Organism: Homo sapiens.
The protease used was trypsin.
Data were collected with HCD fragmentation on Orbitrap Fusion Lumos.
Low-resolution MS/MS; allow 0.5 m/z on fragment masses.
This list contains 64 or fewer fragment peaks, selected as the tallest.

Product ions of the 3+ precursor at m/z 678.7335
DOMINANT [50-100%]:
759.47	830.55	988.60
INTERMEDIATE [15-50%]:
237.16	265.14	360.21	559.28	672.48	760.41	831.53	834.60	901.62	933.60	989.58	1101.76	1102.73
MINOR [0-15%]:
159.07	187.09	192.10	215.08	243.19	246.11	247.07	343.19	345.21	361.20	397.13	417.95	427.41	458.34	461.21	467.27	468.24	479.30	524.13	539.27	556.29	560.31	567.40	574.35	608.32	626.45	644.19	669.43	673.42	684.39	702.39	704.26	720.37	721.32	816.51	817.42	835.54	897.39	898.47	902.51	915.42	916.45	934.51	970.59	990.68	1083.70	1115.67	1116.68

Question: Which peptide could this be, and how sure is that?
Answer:
  YTLTIQNVLSAASLTLVVK (99%)

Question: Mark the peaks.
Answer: y2 (246.11), y3 (345.21), y4 (458.34), y5 (559.28), y6 (672.48), y7 (759.47), y8 (830.55), y9 (901.62), y10 (988.60), y11 (1101.76), b2 (265.14), b4 (479.30), b6 (720.37), b7 (834.60), b7++ (417.95), b8 (933.60), b10++ (567.40), y10-H2O (970.59), y11-H2O (1083.70), b3-H2O (360.21), b4-H2O (461.21), b5-H2O (574.35), b6-H2O (702.39), b7-H2O (816.51), b8-H2O (915.42), b8-NH3 (916.45), b10-H2O (1115.67), a2 (237.16), y5 isotope (560.31), y6 isotope (673.42), y7 isotope (760.41), y8 isotope (831.53), b7 isotope (835.54), y9 isotope (902.51), b8 isotope (934.51), y10 isotope (989.58), y11 isotope (1102.73)